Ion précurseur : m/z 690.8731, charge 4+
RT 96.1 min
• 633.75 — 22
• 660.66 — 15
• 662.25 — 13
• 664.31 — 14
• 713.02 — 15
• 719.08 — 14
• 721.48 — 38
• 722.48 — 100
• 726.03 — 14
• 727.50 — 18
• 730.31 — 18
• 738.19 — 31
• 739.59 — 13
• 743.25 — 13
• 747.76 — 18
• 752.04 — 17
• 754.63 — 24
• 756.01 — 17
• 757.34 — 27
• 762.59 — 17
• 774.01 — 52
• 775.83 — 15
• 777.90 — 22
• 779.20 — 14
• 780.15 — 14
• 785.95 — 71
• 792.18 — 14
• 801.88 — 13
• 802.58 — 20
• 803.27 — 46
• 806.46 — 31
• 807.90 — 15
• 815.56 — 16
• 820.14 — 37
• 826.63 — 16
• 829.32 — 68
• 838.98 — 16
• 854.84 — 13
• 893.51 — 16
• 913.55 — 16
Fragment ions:
y6 757.34
y13++ 721.48
y15++ +GA 785.95
y16++ +S 829.32
y17++ +E 893.51
b6 727.50
b14++ 739.59
Rank 1: DLQKELFTESGAGTLISRGFVINKH
Confidence: 0.90
Elemental formula: C123H198N34O38; Theoretical neutral mass: 2759.4606 Da; Precursor error: +1.0 ppm; Share of listed intensity explained: 25%; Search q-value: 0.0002; Taxon: Schizosaccharomyces pombe; Precursor neutral mass: 2759.463 Da; Residues whose order the peaks leave open: D1-L6, F7-T8, G11-A12, G13-T14, L15-G19, F20-H25

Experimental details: The analysed material came from Schizosaccharomyces pombe OY26. Conditions of this sample: strain: oy26; material: whole cell lysate; extract: in-gel digest with AspN. Proteins were digested with Asp-N. The instrument in this experiment was LTQ Orbitrap Elite; ions were fragmented by CID. Fragment masses are of low resolution, good to about 0.5 m/z.